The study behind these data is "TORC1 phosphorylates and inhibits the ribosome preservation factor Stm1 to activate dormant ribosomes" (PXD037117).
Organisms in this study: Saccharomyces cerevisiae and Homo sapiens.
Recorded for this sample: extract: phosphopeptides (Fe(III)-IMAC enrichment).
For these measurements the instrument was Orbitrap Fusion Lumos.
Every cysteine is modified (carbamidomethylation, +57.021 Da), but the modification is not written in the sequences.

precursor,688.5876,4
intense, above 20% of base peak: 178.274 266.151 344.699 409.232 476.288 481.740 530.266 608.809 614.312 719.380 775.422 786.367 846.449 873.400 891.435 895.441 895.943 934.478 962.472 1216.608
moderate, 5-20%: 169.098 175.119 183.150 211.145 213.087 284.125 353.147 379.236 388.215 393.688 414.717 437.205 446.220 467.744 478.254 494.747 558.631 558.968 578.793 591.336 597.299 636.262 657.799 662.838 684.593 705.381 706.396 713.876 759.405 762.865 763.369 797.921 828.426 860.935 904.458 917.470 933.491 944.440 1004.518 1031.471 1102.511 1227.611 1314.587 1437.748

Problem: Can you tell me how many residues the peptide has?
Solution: Residues: 25.

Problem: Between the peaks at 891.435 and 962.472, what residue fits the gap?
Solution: The spacing comes out at 71.037. That corresponds to alanine (A), residue mass 71.037.

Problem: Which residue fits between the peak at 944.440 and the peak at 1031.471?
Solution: Gap of 87.031 observed, consistent with residue mass 87.032 for serine (S).

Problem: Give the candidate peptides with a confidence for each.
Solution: KRDFTNEAPPAPLPDASASPLS[Phospho]PHR
How sure: 99%

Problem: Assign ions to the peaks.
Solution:
* 169.098 = AP internal
* 175.119 = y1
* 183.150 = PL-CO internal
* 211.145 = PL internal
* 213.087 = PD internal
* 266.151 = APP internal
* 284.125 = PDA internal
* 344.699 = y6-H3PO4++
* 379.236 = PAPL internal
* 388.215 = y7-H3PO4++
* 393.688 = y6++
* 409.232 = y3
* 437.205 = y7++
* 446.220 = b7++
* 476.288 = PPAPL internal
* 478.254 = y4-H3PO4
* 481.740 = b8++
* 530.266 = b9++
* 578.793 = b10++
* 591.336 = y5-H3PO4
* 597.299 = y17+++
* 608.809 = y12-H3PO4++
* 614.312 = b11++
* 657.799 = y12++
* 662.838 = b12++
* 713.876 = y14-H3PO4++
* 719.380 = b13++
* 762.865 = y14++
* 763.369 = y14++ 13C
* 775.422 = y7-H3PO4
* 786.367 = y6
* 797.921 = y16-H3PO4++
* 860.935 = b16++
* 873.400 = y7
* 891.435 = b7
* 895.441 = y17++
* 895.943 = b17-NH3++
* 904.458 = b17++
* 933.491 = y9-H3PO4
* 934.478 = a8
* 944.440 = y8
* 962.472 = b8
* 1031.471 = y9
* 1102.511 = y10
* 1216.608 = y12-H3PO4
* 1227.611 = b11
* 1314.587 = y12
* 1437.748 = b13

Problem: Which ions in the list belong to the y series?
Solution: y1, y3, y6, y7, y8, y9, y10, y12, y14 and y17.

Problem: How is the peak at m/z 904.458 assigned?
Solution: The signal at m/z 904.458 is annotated b17++: the first 17 residues (KRDFTNEAPPAPLPDAS), charge 2+.

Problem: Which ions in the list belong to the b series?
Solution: b7, b8, b9, b10, b11, b12, b13, b16 and b17.

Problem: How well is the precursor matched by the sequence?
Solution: The expected m/z is 688.5867, making the error +1.3 ppm.